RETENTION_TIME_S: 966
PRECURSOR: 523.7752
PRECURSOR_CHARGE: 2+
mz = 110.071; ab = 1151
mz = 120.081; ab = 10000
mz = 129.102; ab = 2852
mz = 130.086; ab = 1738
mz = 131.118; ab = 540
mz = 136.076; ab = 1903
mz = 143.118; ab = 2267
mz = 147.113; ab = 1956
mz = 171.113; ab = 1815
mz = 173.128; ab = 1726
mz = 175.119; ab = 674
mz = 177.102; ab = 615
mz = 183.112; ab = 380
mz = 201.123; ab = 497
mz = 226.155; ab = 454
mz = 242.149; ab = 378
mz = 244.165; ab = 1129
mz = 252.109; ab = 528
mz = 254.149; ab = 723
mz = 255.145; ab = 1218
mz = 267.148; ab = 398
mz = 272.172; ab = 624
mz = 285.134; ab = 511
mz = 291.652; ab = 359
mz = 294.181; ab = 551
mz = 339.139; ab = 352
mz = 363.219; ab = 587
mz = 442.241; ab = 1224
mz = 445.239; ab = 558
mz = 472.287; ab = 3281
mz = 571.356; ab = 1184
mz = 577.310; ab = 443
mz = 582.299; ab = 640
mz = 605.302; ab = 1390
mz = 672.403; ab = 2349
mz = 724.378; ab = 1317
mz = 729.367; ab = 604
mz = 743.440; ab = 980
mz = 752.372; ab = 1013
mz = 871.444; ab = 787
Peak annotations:
ion	m/z
imm F	120.081
y1-H2O+	129.102
a2+	143.118
y1+	147.113
b2+	171.113
y1-NH3+	130.086
imm H	110.071
y2+	244.165
y5+	582.299
y6+	729.367
y4+	445.239
int(HN)	252.109
int(FH)	285.134
y2-H2O+	226.155
y5++	291.652
int(HNS)	339.139
Sequences that fit:
1. LGFFHNSPK: 0.99
Modifications: none | Chemical formula: C50H71N13O12 | Intensity explained: 52% | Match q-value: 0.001 | Organism: Mus musculus | Neutral mass: 1045.536 Da | Order not shown by the fragments: L1-G2, N6-S7

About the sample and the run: Sample: Mus musculus. The digest was prepared with trypsin. The peptide ions were fragmented by HCD; the mass spectrometer was Q Exactive HF.